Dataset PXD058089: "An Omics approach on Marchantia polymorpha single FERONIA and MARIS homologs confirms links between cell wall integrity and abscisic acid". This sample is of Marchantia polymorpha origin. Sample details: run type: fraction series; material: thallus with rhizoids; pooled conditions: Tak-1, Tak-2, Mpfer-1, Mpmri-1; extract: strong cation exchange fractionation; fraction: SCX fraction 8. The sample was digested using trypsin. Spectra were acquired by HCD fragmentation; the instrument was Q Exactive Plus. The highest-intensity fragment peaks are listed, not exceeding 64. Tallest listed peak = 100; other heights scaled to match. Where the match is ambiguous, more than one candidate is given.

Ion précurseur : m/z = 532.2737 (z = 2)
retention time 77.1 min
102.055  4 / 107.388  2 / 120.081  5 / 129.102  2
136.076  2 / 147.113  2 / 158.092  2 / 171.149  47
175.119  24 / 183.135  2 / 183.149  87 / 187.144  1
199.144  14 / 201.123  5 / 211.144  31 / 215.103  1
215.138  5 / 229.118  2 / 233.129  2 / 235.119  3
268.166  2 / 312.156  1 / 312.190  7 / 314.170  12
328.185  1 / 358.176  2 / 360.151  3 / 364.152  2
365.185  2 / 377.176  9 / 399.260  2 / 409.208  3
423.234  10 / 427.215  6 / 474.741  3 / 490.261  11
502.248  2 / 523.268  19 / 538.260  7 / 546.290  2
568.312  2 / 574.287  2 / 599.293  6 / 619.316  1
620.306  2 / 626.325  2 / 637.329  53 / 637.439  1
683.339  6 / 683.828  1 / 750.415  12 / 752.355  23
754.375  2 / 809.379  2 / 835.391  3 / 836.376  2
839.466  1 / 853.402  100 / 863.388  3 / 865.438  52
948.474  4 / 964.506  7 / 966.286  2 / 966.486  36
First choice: PLTDFLSDR
Reliability: very strong
Alternatives: none close
Modified residues: none; Chemical formula: C47H74N12O16; Mass error: -1.6 ppm; Intensity explained: 67%; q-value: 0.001; Species: Marchantia polymorpha
Peak annotations: F immonium (120.081), y1-NH3 (158.092), y1 (175.119), a2 (183.149), int. LT-CO (187.144), int. LS (201.123), b2 (211.144), int. LT (215.138), b3 (312.190), y3-NH3 (360.151), int. TDF (364.152), y3 (377.176), b4-H2O (409.208), b4 (427.215), y8-H2O^2 (474.741), y4 (490.261), parent-H2O^2 (523.268), a5 (546.290), b5 (574.287), y5-H2O (619.316), y5-NH3 (620.306), y5 (637.329), y6 (752.355), y7-H2O (835.391), y7-NH3 (836.376), y7 (853.402), y8-H2O (948.474), y8 (966.486)